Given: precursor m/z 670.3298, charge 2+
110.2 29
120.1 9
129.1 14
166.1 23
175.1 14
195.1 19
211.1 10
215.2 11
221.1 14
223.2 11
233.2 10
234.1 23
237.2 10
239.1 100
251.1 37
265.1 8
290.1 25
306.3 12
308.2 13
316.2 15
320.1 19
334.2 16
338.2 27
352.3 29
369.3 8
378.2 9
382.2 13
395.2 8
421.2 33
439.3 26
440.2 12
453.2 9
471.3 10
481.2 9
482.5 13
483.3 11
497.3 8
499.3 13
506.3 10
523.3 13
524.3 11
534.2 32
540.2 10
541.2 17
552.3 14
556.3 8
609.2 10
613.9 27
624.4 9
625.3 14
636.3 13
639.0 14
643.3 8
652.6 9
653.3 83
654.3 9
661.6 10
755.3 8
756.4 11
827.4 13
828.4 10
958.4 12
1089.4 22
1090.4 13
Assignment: LHMLELHCESK - confident
Modified residues: none
Theoretical neutral mass: 1338.6424 Da
Intensity explained: 23%
Backbone bonds with an ion: 6 of 10
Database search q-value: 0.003
Protein's organism: Homo sapiens
Stretches of unproven order: L4-E5, H7-E9, S10-K11
Labelled peaks: H immonium 110.2, y1-H2O+ 129.1, a2+ 223.2, b2-H2O+ 233.2, y2+ 234.1, b2+ 251.1, b6++ 369.3, b3+ 382.2, y10++ 613.9, b5+ 624.4, parent-H2O++ 661.6, y7-H2O+ 827.4, y8+ 958.4, y9+ 1089.4, y9+ M+1 1090.4

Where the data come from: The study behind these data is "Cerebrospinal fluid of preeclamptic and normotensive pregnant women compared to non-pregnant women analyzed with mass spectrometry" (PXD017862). Sample organism: Homo sapiens. Sample details: material: cerebrospinal fluid. The proteins were cleaved with trypsin. Instrument: Orbitrap Fusion Lumos (fragmentation by HCD). The fragment scans are low resolution (about ±0.5 m/z).